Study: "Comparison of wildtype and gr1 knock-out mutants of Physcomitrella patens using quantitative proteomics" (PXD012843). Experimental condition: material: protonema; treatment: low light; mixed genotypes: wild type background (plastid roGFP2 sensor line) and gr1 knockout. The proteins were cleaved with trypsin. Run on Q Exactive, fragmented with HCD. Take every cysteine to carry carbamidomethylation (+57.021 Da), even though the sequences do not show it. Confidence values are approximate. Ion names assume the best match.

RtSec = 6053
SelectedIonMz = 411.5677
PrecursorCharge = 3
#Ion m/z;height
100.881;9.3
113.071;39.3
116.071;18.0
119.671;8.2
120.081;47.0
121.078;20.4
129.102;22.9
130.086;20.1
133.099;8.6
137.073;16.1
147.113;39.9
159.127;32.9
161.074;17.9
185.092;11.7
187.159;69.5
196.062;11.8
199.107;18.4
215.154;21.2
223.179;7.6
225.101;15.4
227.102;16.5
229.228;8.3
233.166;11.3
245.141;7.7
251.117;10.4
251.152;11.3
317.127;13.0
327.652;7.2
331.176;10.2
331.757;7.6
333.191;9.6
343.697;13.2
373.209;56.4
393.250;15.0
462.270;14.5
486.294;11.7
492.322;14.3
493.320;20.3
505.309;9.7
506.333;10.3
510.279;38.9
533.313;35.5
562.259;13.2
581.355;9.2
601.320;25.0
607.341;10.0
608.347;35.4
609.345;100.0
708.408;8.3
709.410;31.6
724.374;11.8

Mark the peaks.
y1 +K 147.113
y3 +PE 373.209
y4 +L 486.294
y5 +D 601.320
b4 462.270
b5 +A 533.313
y1-H2O 129.102
y1-NH3 130.086
b3-H2O 331.176

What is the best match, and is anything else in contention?
KYGIAVDLPEK (high, 99%)

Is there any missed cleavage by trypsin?
1, after K1.

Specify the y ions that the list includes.
y1, y3, y4 and y5.

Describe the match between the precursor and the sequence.
The m/z calculates to 411.5677, so the error is 0.0 ppm.

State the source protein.
Calnexin (LOC112279926, A0A2K1KUN5), residues 78 to 88; it is shared, with other genes numbering 1.